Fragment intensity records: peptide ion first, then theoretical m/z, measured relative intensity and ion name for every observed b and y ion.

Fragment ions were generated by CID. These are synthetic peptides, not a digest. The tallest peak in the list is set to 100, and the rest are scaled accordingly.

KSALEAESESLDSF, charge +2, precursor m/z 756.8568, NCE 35
- 253.118 [8] y2
- 368.145 [6] y3
- 400.255 [5] b4
- 473.230 [1] b9(2+)
- 481.229 [3] y4
- 516.746 [2] b10(2+)
- 529.298 [15] b5
- 568.261 [10] y5
- 573.288 [4] b11(2+)
- 600.335 [8] b6
- 630.801 [16] b12(2+)
- 674.317 [100] b13(2+)
- 697.304 [9] y6
- 729.378 [40] b7
- 784.336 [12] y7
- 816.410 [11] b8
- 913.379 [10] y8
- 945.452 [20] b9
- 984.416 [12] y9
- 1032.484 [12] b10
- 1113.458 [6] y10
- 1145.568 [20] b11
- 1226.542 [2] y11
- 1260.595 [20] b12
- 1347.627 [1] b13

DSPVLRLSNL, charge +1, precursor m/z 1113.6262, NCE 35
- 668.373 [2] b6
- 868.489 [2] b8
- 911.567 [3] y8
- 982.532 [5] b9
- 998.599 [100] y9

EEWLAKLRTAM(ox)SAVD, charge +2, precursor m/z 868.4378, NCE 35
- 259.092 [3] b2
- 445.172 [19] b3
- 490.247 [3] y9(2+)
- 538.218 [5] y5
- 554.295 [3] y10(2+)
- 558.256 [12] b4
- 609.255 [5] y6
- 629.293 [22] b5
- 646.356 [10] y12(2+)
- 673.350 [12] b11(2+)
- 710.303 [9] y7
- 716.866 [14] b12(2+)
- 739.395 [57] y13(2+)
- 752.385 [45] b13(2+)
- 757.388 [9] b6
- 801.919 [100] b14(2+)
- 803.917 [29] y14(2+)
- 979.488 [28] y9
- 1026.573 [17] b8
- 1107.583 [22] y10
- 1127.621 [3] b9
- 1178.620 [29] y11
- 1198.658 [16] b10
- 1291.704 [5] y12
- 1345.693 [5] b11

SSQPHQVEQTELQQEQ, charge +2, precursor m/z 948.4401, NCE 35
- 404.178 [12] y3
- 532.236 [14] y4
- 537.242 [4] b5
- 645.320 [17] y5
- 665.300 [11] b6
- 682.826 [3] b12(2+)
- 746.855 [11] b13(2+)
- 764.369 [29] b7
- 774.363 [9] y6
- 797.379 [59] y13(2+)
- 810.884 [27] b14(2+)
- 861.408 [25] y14(2+)
- 875.411 [100] y7
- 893.411 [21] b8
- 904.924 [2] y15(2+)
- 1003.469 [14] y8
- 1021.470 [34] b9
- 1122.517 [22] b10
- 1132.512 [18] y9
- 1231.580 [5] y10
- 1251.560 [46] b11
- 1359.639 [3] y11
- 1364.644 [69] b12
- 1492.703 [60] b13
- 1593.750 [6] y13
- 1620.761 [19] b14
- 1749.804 [1] b15

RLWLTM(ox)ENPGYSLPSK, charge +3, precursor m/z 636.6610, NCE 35
- 228.640 [2] b3(2+)
- 234.145 [3] y2
- 270.192 [5] b2
- 331.198 [38] y3
- 335.705 [1] b5(2+)
- 347.692 [1] y6(2+)
- 409.223 [7] b6(2+)
- 424.729 [94] y8(2+)
- 444.282 [18] y4
- 456.272 [8] b3
- 473.744 [15] b7(2+)
- 481.751 [12] y9(2+)
- 530.766 [60] b8(2+)
- 531.314 [73] y5
- 546.272 [7] y10(2+)
- 569.356 [27] b4
- 579.292 [19] b9(2+)
- 607.803 [39] b10(2+)
- 619.790 [35] y11(2+)
- 670.404 [41] b5
- 689.335 [39] b11(2+)
- 694.377 [26] y6
- 726.856 [8] y13(2+)
- 732.851 [16] b12(2+)
- 751.398 [20] y7
- 789.393 [21] b13(2+)
- 817.439 [16] b6
- 819.895 [8] y14(2+)
- 848.451 [100] y8
- 876.437 [2] y15(2+)
- 881.435 [8] b15(2+)
- 946.482 [8] b7
- 962.494 [8] y9
- 1060.524 [30] b8
- 1091.537 [5] y10
- 1214.599 [1] b10

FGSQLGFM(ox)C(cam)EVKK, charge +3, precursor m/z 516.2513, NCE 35
- 205.097 [11] b2
- 275.208 [1] y2
- 292.129 [3] b3
- 374.276 [1] y3
- 405.696 [3] y6(2+)
- 420.188 [2] b4
- 479.230 [5] y7(2+)
- 503.319 [1] y4
- 507.741 [30] y8(2+)
- 533.272 [3] b5
- 564.283 [31] y9(2+)
- 628.312 [13] y10(2+)
- 663.349 [14] y5
- 671.828 [88] y11(2+)
- 700.820 [100] b12(2+)
- 810.385 [1] y6
- 1014.475 [1] y8

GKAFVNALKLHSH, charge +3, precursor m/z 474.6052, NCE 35
- 156.077 [3] y1
- 186.124 [12] b2
- 243.109 [3] y2
- 247.130 [1] y4(2+)
- 257.161 [3] b3
- 311.177 [2] y5(2+)
- 344.692 [2] b7(2+)
- 367.719 [1] y6(2+)
- 380.168 [2] y3
- 403.238 [2] y7(2+)
- 404.229 [4] b4
- 460.259 [4] y8(2+)
- 465.282 [10] b9(2+)
- 493.252 [4] y4
- 503.298 [4] b5
- 509.793 [4] y9(2+)
- 583.327 [20] y10(2+)
- 590.353 [8] b11(2+)
- 617.341 [2] b6
- 618.846 [100] y11(2+)
- 621.347 [4] y5
- 633.870 [9] b12(2+)
- 688.378 [3] b7
- 734.431 [2] y6
- 801.462 [4] b8